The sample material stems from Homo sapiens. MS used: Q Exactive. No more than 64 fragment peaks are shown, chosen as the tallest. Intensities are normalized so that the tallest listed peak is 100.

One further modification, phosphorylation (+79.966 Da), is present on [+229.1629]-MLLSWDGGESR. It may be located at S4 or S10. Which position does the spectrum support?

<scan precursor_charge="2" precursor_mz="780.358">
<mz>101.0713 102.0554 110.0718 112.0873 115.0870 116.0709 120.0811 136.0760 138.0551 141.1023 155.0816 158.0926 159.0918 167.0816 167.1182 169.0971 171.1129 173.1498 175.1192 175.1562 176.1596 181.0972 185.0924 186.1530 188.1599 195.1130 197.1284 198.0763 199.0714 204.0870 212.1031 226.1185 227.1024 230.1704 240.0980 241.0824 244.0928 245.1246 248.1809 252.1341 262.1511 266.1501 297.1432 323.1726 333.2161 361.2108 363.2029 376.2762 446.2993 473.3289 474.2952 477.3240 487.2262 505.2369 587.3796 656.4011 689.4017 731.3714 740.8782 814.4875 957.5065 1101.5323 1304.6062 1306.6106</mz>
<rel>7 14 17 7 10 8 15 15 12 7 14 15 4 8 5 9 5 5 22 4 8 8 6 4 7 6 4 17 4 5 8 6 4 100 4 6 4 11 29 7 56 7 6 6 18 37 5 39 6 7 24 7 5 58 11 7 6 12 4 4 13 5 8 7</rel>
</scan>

ion(s): y2 at 262.1511 and y5 at 505.2369 | fits: S4 | does not fit: S10. S4 carries the modification: [+229.1629]-MLLS[+79.9663]WDGGESR.

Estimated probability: 99%
Peaks accounted for: 102.06 [imm(E)] | 112.09 [imm(R-NH3)] | 158.09 [y1-NH3] | 159.09 [imm(W)] | 175.12 [y1] | 230.17 [whole tag] | 244.09 [GGE internal] | 245.12 [y2-NH3] | 262.15 [y2] | 333.22 [a1] | 361.21 [b1] | 446.30 [a2] | 474.30 [b2] | 487.23 [y5-H2O] | 505.24 [y5] | 587.38 [b3] | 656.40 [b4-H3PO4] | 731.37 [prec-H3PO4 2+] | 957.51 [b6-H3PO4] | 1101.53 [y10-H3PO4]